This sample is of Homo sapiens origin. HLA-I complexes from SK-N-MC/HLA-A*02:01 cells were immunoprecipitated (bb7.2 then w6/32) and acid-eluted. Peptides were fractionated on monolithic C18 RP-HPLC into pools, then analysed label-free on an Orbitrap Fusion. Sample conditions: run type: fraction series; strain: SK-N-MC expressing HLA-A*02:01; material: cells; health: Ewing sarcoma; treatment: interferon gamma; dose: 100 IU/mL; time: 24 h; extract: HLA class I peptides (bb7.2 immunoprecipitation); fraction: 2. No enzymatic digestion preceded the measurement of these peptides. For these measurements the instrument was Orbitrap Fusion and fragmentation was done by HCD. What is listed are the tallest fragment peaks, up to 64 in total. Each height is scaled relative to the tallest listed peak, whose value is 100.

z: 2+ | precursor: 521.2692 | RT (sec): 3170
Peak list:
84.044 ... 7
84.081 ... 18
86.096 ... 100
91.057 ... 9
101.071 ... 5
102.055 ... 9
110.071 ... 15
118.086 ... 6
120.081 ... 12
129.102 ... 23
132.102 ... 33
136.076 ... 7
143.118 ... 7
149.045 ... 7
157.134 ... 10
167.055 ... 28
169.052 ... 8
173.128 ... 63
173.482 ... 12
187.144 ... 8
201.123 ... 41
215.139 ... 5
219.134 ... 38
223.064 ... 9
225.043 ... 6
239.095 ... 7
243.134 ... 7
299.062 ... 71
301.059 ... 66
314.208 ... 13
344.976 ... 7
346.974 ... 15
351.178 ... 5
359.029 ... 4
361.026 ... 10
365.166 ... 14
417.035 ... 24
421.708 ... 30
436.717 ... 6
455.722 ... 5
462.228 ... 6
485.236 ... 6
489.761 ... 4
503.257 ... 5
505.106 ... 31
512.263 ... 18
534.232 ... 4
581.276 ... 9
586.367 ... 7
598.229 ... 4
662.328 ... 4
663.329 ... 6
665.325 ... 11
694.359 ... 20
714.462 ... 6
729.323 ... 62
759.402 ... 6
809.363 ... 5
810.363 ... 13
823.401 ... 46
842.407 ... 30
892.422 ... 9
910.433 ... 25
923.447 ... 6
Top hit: KAM[Oxidation]AYLESI (confident)
PTMs: oxidation on M3 | Calculated monoisotopic mass: 1040.5212 Da | Intensity explained: 35% | Cleavages seen: 4 of 8 | Protein match: Protein-tyrosine kinase 2-beta (PTK2B, Q14289) | Protein's organism: Homo sapiens | Neutral mass: 1040.524 Da | Stretches of unproven order: K1-Y5
Identified fragments: imm. E-H2O at 84.044 | imm. K-NH3 at 84.081 | imm. L/I at 86.096 | imm. E at 102.055 | y1+ at 132.102 | imm. Y at 136.076 | y2-H2O+ at 201.123 | y2+ at 219.134 | b8++ at 455.722 | prec-H2O++ at 512.263 | b5+ at 581.276 | b6+ at 694.359 | b7-CH4SO+ at 759.402 | b7+ at 823.401 | b8-H2O+ at 892.422 | b8+ at 910.433